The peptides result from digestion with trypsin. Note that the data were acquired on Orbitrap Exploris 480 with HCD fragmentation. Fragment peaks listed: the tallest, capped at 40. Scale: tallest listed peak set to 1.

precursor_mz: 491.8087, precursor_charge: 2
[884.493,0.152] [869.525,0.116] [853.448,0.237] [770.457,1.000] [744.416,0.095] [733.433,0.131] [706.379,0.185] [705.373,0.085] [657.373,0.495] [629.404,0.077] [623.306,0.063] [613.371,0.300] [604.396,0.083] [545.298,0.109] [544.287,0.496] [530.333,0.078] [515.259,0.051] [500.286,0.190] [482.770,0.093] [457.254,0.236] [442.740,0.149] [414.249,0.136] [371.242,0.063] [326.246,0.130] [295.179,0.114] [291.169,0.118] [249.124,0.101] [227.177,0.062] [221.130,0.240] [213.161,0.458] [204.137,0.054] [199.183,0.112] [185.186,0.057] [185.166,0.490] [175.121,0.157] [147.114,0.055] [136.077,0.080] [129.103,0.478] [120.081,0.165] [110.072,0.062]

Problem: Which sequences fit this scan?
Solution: IVLLSPQGR, probability 0.99

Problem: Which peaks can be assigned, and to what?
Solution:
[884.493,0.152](none) [869.525,0.116](y8) [853.448,0.237](none) [770.457,1.000](y7) [744.416,0.095](none) [733.433,0.131](none) [706.379,0.185](none) [705.373,0.085](none) [657.373,0.495](y6) [629.404,0.077](none) [623.306,0.063](none) [613.371,0.300](none) [604.396,0.083](none) [545.298,0.109](none) [544.287,0.496](y5) [530.333,0.078](none) [515.259,0.051](none) [500.286,0.190](none) [482.770,0.093](none) [457.254,0.236](y4) [442.740,0.149](none) [414.249,0.136](none) [371.242,0.063](none) [326.246,0.130](b3) [295.179,0.114](none) [291.169,0.118](none) [249.124,0.101](none) [227.177,0.062](int. LL) [221.130,0.240](none) [213.161,0.458](b2) [204.137,0.054](none) [199.183,0.112](int. LL-28) [185.186,0.057](none) [185.166,0.490](a2) [175.121,0.157](y1) [147.114,0.055](none) [136.077,0.080](none) [129.103,0.478](none) [120.081,0.165](none) [110.072,0.062](none)